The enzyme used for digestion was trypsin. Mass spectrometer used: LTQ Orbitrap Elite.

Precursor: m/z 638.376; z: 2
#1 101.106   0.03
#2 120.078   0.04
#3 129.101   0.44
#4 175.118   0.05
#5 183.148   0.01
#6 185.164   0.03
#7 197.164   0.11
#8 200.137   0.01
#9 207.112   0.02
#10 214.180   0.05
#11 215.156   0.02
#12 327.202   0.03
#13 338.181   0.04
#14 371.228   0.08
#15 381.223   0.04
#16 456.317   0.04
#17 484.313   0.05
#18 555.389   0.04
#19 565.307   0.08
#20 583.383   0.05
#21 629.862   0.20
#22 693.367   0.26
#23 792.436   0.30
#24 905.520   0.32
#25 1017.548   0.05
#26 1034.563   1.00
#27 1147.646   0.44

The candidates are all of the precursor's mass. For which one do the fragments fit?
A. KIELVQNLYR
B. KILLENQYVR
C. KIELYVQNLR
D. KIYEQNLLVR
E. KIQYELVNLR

Selected: A, KIELVQNLYR. Per candidate, the matched b and y ions number 11 for A, 4 for B, 7 for C, 3 for D and 3 for E.

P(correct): 99%
What each peak is: 1034.563 y8, 1147.646 y9, 905.520 y7, 792.436 y6, 693.367 y5, 629.862 parent-17(2+), 565.307 y4, 371.228 b3, 583.383 b5, 175.118 y1, 484.313 b4, 456.317 a4, 555.389 a5, 338.181 y2, 101.106 a1